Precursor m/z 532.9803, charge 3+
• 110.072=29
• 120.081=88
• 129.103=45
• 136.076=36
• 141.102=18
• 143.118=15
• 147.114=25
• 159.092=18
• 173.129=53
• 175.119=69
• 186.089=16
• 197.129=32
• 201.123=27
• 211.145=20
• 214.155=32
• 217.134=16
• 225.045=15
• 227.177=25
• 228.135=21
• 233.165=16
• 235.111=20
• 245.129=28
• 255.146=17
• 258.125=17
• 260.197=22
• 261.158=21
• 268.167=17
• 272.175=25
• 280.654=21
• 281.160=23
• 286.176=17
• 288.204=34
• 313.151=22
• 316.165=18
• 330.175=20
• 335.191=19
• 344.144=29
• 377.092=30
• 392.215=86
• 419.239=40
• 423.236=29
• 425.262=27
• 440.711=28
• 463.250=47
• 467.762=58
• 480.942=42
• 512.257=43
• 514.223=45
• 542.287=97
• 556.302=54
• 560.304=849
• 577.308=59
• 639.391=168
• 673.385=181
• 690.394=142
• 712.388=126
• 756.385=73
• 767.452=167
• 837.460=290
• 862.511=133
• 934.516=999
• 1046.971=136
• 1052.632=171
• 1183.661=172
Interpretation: ILDDVVGVLIPAGSTK
Est. probability: 0.99
Other candidates: n/a
Modified residues: none
Elemental formula: C72H125N17O23
Precursor error: +3.5 ppm
Intensity explained: 31%
Bond coverage: 9 of 15
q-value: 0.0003
From protein: Apical membrane antigen 1 domain-containing protein (BN1205_007640, V4Z337)
Residues: 340-355
Organism: Toxoplasma gondii
Measured neutral mass: 1595.919 Da
Peak assignments: 129.10 y(1)-H2O; 147.11 y(1); 159.09 y(3)-H2O++; 227.18 b(2); 280.65 y(6)++; 313.15 int PAGS; 335.19 y(3); 344.14 int LDD; 392.22 y(4); 463.25 y(5); 542.29 y(6)-H2O; 556.30 b(5); 560.30 y(6); 673.39 y(7); 712.39 b(7)

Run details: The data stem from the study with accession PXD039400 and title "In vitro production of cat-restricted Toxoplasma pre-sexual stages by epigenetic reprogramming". The study's record names Homo sapiens and Toxoplasma gondii RH. The protease used was trypsin. Source instrument: Q Exactive HF.